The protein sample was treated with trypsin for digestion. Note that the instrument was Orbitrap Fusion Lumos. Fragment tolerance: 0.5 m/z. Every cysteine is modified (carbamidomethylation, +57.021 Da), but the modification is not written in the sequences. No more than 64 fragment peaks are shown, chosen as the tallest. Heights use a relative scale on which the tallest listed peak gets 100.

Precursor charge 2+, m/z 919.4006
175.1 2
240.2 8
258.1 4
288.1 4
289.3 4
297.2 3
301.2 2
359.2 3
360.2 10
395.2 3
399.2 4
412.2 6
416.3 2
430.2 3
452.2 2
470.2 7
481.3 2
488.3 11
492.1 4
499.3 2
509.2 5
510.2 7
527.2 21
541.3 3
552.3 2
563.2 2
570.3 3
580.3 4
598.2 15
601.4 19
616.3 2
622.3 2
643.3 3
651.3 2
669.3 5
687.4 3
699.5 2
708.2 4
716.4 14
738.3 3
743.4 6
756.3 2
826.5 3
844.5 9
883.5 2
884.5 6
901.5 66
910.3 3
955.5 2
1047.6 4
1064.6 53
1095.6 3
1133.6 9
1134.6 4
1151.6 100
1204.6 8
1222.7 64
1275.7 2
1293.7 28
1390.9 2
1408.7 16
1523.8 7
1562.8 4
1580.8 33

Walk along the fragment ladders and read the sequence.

In neutral form, the 2+ precursor at m/z 919.4006 has a mass of 1836.787 Da.

y ladder as read from the C-terminus, with water plus a proton (19.018) as the base:
y1 175.1: +156.1 = R
y2 289.3: +114.2 = N
y3 360.2: +70.9 = A
y4 488.3: +128.1 = K/Q
y5 601.4: +113.1 = L/I
y6 716.4: +115.0 = D
y7 844.5: +128.1 = K/Q
y8 901.5: +57.0 = G
y9 1064.6: +163.1 = Y
y10 1151.6: +87.0 = S
y11 1222.7: +71.1 = A
y12 1293.7: +71.0 = A
y13 1408.7: +115.0 = D
y14 1523.8: +115.1 = D
y15 1580.8: +57.0 = G
From the last y ion to the whole peptide (MH+): 257.0 = a gap that fits A + W, or C(+57.02) + P, or E + K/Q, or R + T (order open)

Start at 1.007 (a proton) and follow the b series from the N-terminus:
b2 258.1: +257.1 = a gap that fits A + W, or C(+57.02) + P, or E + K/Q, or R + T (order open)
b4 430.2: +172.1 = a gap that fits A + T, or D + G (order open)
b? 616.3: +186.1 = a gap that fits W, or A + D, or E + G, or S + V (order open)
b? 687.4: +71.1 = A

Partial sequence: <gap 257.1>GDDAASYG(K/Q)DL(K/Q)ANR. Each L may be isoleucine.

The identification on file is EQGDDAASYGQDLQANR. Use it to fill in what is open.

257.1 = EQ (calculated 257.101)
Whole peptide: calculated 1836.787 Da, measured 1836.787.

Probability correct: 0.99
Peak labels:
  175.1 y1
  240.2 b2-18
  258.1 b2
  289.3 y2
  297.2 b3-18
  360.2 y3
  412.2 b4-18
  430.2 b4
  470.2 y4-18
  488.3 y4
  527.2 b5-18
  598.2 b6-18
  601.4 y5
  616.3 b6
  669.3 b7-18
  687.4 b7
  699.5 y6-17
  716.4 y6
  756.3 b8-18
  826.5 y7-18
  844.5 y7
  883.5 y8-18
  884.5 y8-17
  901.5 y8
  1047.6 y9-17
  1064.6 y9
  1133.6 y10-18
  1151.6 y10
  1204.6 y11-18
  1222.7 y11
  1275.7 y12-18
  1293.7 y12
  1408.7 y13
  1523.8 y14
  1562.8 y15-18
  1580.8 y15